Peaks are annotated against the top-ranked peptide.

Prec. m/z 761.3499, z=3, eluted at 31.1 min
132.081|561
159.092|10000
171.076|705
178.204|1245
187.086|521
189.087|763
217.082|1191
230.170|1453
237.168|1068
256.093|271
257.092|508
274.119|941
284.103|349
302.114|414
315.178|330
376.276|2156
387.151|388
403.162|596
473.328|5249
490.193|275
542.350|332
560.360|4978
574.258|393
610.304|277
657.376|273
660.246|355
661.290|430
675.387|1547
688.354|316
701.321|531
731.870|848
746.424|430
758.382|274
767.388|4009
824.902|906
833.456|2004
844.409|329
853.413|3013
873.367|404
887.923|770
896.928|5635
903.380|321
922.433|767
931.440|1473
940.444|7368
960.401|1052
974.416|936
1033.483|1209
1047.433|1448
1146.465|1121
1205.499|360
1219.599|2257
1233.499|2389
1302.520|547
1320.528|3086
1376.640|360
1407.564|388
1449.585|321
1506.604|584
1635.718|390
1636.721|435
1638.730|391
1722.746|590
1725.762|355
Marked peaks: 376.276 [y1] | 473.328 [y2] | 237.168 [y2^2] | 560.360 [y3] | 675.387 [y4] | 746.424 [y5] | 833.456 [y6] | 1219.599 [y10] | 610.304 [y10^2] | 688.354 [y11^2] | 731.870 [y12^2] | 767.388 [y13^2] | 824.902 [y14^2] | 853.413 [y15^2] | 896.928 [y16^2] | 940.444 [y17^2] | 1033.483 [y18^2] | 217.082 [b2] | 403.162 [b3] | 490.193 [b4] | 1449.585 [b14] | 542.350 [y3-18] | 657.376 [y4-18] | 758.382 [y13-18^2] | 844.409 [y15-18^2] | 887.923 [y16-18^2] | 189.087 [a2] | 274.119 [int WS] | 302.114 [int DW] | 315.178 [int ASR] | 387.151 [int PSSD] | 159.092 [imm. W] | 230.170 [whole tag]
Putative peptide: TDWSSGDASRPSSDSADSPK[+229.1629]
Est. probability: 0.99
Calculated monoisotopic mass: 2281.0298 Da
Explained intensity: 73%
Bonds covered: 15 of 19
Source protein: Rho guanine nucleotide exchange factor 12 (Arhgef12, Q8R4H2)
Measured neutral mass: 2281.028 Da
Residues whose order the peaks leave open: T1-D2, P11-D14

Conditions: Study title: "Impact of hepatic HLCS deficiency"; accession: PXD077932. Species: Mus musculus. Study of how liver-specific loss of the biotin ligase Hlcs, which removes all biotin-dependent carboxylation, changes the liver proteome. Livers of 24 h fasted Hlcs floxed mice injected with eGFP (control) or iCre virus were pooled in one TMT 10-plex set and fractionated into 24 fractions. Conditions of this sample: run type: fraction series; material: liver; genotype: Hlcs floxed; time: 24 h fasted; tmt mix: eGFP-injected control and iCre-injected Hlcs liver knockout; fraction: 14. The proteins had been digested by trypsin. Run on Orbitrap Fusion Lumos, fragmented with HCD.